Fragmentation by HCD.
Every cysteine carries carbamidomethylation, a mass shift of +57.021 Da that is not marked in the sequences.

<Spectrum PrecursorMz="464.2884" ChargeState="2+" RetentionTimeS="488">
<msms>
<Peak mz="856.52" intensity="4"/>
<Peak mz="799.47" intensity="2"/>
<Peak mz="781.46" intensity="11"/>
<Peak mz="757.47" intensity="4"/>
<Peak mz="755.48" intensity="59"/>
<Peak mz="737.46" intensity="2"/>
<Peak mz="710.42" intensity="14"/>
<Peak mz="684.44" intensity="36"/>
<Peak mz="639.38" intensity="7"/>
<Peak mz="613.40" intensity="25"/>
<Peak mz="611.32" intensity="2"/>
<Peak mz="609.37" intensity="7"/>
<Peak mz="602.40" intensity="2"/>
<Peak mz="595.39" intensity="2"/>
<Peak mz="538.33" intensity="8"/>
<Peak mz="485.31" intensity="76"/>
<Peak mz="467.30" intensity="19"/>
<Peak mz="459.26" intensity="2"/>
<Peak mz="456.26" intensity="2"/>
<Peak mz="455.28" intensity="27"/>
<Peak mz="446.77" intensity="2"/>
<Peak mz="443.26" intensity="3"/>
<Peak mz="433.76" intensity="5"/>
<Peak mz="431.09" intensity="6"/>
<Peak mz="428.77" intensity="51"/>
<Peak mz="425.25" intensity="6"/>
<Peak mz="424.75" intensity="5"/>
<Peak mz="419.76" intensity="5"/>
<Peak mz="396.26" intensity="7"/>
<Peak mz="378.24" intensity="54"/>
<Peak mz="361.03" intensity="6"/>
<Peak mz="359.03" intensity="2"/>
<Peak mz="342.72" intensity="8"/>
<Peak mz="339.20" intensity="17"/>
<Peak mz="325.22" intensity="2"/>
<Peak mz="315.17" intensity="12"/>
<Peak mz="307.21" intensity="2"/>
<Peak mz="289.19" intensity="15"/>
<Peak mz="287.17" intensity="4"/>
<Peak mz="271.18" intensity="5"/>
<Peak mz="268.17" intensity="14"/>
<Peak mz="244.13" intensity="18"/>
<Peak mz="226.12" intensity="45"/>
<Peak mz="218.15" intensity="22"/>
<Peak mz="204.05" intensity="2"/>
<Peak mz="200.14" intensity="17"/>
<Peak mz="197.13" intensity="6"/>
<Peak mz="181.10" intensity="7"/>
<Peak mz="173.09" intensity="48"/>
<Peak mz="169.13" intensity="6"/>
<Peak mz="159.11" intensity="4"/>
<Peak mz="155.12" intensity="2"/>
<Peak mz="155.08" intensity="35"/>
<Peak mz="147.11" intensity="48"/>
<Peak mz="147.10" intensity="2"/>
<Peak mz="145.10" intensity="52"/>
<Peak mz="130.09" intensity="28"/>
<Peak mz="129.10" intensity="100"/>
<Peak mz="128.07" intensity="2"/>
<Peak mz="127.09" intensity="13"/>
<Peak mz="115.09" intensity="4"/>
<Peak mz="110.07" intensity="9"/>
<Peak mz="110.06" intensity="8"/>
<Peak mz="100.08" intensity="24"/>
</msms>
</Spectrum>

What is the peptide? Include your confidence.
ATAAKPVAAK
How sure: very strong, 99%
Also possible: n/a

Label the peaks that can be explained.
147.11 → y1
218.15 → y2
289.19 → y3
485.31 → y5
613.40 → y6
307.21 → y6^2
684.44 → y7
342.72 → y7^2
755.48 → y8
378.24 → y8^2
856.52 → y9
428.77 → y9^2
173.09 → b2
244.13 → b3
315.17 → b4
443.26 → b5
639.38 → b7
710.42 → b8
781.46 → b9
129.10 → y1-H2O
130.09 → y1-NH3
200.14 → y2-H2O
271.18 → y3-H2O
419.76 → y9-H2O^2
155.08 → b2-H2O
226.12 → b3-H2O
425.25 → b5-H2O
145.10 → a2
287.17 → a4
455.28 → prec-H2O^2
169.13 → int(PV-CO)
197.13 → int(PV)
268.17 → int(PVA)
325.22 → int(KPV)
339.20 → int(PVAA)
396.26 → int(AKPV)

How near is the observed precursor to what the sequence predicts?
Error +7.9 ppm vs. calculated m/z 464.2847.